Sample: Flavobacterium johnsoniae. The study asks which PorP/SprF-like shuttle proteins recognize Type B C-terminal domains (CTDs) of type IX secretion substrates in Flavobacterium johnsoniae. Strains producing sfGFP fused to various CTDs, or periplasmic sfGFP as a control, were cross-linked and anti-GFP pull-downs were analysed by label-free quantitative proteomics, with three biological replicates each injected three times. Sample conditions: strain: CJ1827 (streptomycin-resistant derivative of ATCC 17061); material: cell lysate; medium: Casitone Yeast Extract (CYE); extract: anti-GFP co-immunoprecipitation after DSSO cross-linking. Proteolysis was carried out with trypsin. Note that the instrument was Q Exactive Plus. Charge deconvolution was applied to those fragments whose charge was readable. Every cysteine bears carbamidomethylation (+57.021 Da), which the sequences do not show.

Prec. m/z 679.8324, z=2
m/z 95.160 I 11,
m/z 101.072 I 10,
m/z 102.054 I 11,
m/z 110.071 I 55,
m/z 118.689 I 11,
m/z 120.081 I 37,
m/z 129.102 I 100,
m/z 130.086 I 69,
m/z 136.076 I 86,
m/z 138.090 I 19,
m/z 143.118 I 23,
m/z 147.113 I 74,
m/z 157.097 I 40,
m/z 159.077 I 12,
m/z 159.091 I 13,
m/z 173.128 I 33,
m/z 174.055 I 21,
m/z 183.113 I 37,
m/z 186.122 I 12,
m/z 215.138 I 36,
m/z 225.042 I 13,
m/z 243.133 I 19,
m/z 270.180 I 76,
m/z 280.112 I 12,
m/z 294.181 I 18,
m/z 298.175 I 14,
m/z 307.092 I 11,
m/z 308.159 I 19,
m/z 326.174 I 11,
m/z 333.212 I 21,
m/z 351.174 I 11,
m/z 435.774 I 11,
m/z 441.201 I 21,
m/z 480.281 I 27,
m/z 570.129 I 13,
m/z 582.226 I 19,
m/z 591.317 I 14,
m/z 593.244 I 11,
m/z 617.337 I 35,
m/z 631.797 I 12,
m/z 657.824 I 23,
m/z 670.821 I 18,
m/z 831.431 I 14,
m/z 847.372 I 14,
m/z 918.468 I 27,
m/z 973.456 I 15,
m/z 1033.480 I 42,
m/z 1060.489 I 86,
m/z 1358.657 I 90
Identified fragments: 147.113 y1 +K | 333.212 y3 +SV | 480.281 y4 +F | 617.337 y5 +H | 831.431 y7 +DV | 918.468 y8 +S | 1033.480 y9 +D | 326.174 b3 +[Gln->pyro-Glu]-QTL | 441.201 b4 +D | 129.102 y1-18 | 130.086 y1-17 | 308.159 b3-18 | 298.175 a3 | 670.821 precursor-18^2 | 1358.657 precursor | 101.072 immonium Q | 110.071 immonium H | 120.081 immonium F
Sequence: [Gln->pyro-Glu]-QTLDSDVHFSVK
Chance of being right: 0.99
Formula: C60H91N15O21 | Calculated mass: 1357.6514 Da | Precursor mass error: -0.8 ppm | Share of listed intensity explained: 48% | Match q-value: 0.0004 | Source protein: Aminopeptidase N (SAMN05444388_11055, A0A1M5SNZ2) | Measured neutral mass: 1357.650 Da | Order not fixed by the main ion series: Q1-L3, D6-V7, S10-V11